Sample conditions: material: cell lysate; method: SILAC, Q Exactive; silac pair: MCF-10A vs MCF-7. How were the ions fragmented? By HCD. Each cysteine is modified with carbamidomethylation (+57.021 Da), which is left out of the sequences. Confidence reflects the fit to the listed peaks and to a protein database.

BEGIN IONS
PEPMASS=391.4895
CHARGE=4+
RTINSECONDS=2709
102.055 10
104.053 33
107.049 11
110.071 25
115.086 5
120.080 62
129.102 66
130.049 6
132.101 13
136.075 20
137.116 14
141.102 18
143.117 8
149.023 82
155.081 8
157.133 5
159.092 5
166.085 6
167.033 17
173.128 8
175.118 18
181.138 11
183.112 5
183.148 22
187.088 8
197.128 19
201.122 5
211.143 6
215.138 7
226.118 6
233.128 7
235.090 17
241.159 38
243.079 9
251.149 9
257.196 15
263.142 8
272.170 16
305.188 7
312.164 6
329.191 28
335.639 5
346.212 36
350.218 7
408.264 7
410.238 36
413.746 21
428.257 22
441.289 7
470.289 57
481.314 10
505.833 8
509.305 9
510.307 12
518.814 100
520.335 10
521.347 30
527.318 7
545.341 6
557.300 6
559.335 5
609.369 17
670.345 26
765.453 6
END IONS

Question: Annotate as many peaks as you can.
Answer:
ion	m/z
y1	175.12
y2	272.17
y3	329.19
y5	557.30
y7++	413.75
y8++	470.29
y9++	518.81
y9+++	346.21
b5	527.32
y3-NH3	312.16
b4-H2O	410.24
b5-H2O	509.31
b10-H2O++	559.34
b11-NH3++	609.37
a1	102.06
a2	215.14

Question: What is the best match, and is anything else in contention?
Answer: ELKGVPIRLEVGPR
Estimated confidence: near certain, 99%

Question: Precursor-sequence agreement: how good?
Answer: -1.0 ppm, based on a calculated m/z of 391.4899.

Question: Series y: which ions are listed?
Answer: y1, y2, y3, y5, y7, y8 and y9.

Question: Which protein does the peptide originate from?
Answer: Bifunctional glutamate/proline--tRNA ligase (EPRS1, P07814), residues 1359 to 1372.